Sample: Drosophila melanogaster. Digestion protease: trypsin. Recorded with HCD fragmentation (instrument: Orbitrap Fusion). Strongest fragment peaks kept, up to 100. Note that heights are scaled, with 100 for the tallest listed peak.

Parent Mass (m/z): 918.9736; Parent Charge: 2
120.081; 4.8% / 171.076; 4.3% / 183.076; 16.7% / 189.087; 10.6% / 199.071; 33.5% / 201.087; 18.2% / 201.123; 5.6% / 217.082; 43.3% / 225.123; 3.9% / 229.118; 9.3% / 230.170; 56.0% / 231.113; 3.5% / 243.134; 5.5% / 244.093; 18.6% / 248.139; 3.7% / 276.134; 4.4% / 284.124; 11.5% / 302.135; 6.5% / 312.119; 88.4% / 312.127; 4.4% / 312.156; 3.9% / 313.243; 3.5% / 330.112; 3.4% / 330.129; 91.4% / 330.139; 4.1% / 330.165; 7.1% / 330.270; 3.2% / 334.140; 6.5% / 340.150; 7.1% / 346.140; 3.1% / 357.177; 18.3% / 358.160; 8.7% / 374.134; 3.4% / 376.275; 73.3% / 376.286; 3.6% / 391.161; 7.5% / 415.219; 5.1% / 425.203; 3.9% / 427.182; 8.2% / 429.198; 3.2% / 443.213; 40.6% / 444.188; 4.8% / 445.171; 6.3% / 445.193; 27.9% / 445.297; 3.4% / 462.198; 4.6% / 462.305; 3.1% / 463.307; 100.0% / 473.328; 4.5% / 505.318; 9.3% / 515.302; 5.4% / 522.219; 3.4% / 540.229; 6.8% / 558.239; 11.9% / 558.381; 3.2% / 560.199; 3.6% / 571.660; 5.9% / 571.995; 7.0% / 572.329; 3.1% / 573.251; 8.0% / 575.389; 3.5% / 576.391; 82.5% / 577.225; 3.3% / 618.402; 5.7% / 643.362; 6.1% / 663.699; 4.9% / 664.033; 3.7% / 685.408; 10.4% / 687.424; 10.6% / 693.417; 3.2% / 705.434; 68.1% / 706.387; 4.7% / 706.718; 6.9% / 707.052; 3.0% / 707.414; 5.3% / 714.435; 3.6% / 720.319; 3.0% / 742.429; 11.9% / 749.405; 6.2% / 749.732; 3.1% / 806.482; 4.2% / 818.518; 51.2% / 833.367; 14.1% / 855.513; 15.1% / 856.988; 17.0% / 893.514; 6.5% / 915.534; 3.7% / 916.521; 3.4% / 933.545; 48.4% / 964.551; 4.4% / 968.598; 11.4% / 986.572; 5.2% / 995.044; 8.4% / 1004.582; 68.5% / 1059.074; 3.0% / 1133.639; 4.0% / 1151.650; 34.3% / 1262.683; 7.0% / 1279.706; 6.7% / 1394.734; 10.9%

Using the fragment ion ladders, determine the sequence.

The precursor ion at m/z 918.9736 carries charge 2+, so its neutral mass is 1835.933 Da.

y series, reading in from the C-terminus, initial value water plus a proton (19.018):
y1 376.275: +357.257 = K(+229.16)
y2 463.307: +87.032 = S
y3 576.391: +113.084 = L/I
y4 705.434: +129.043 = E
y5 818.518: +113.084 = L/I
y6 933.545: +115.027 = D
y7 1004.582: +71.037 = A
y8 1151.650: +147.068 = F
y9 1279.706: +128.056 = Q
y10 1394.734: +115.028 = D
How far from the last y ion to MH+? 442.21 = an unassigned stretch

b ladder, starting at 1.007 for a proton, read from the N-terminus:
b2 201.087: +200.080 = possibly A + E, or C + P (order not shown)
b3 330.129: +129.042 = E
b4 443.213: +113.084 = L/I
b5 558.239: +115.026 = D
b7 833.367: +275.128 = possibly F + Q (order not shown)

That gives {200.080}ELDQFADLELSK[TMT6plex]; these steps do not settle the rest. L = Leu or Ile.

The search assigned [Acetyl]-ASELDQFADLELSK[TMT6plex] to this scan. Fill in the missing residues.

- [Acetyl]-AS: calculated 200.080, observed 200.080
Peptide mass: 1835.936 Da (calculated).

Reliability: confident
Assigned peaks: immonium F (120.081) | b2-H2O+ (183.076) | SE-CO internal (189.087) | SE-H2O internal (199.071) | b2+ (201.087) | LS internal (201.123) | SE internal (217.082) | EL-H2O internal (225.123) | LD internal (229.118) | tag ion (230.170) | EL internal (243.134) | DQ internal (244.093) | QF-CO internal (248.139) | QF internal (276.134) | a3+ (302.135) | b3-H2O+ (312.119) | SEL-H2O internal (312.156) | b3+ (330.129) | SEL internal (330.165) | FAD internal (334.140) | ELD-H2O internal (340.150) | LDQ internal (357.177) | ELD internal (358.160) | y1+ (376.275) | DQF internal (391.161) | a4+ (415.219) | b4-H2O+ (425.203) | ADLE internal (429.198) | b4+ (443.213) | SELD internal (445.193) | y2-H2O+ (445.297) | DQFA internal (462.198) | y2+ (463.307) | b5-H2O+ (540.229) | b5+ (558.239) | y3-H2O+ (558.381) | y3+ (576.391) | y4-H2O+ (687.424) | y4+ (705.434) | y5+ (818.518) | b7+ (833.367) | y6-H2O+ (915.534) | y6-NH3+ (916.521) | y6+ (933.545) | y7-H2O+ (986.572) | y7+ (1004.582) | y8-H2O+ (1133.639) | y8+ (1151.650) | y9-NH3+ (1262.683) | y9+ (1279.706) | y10+ (1394.734)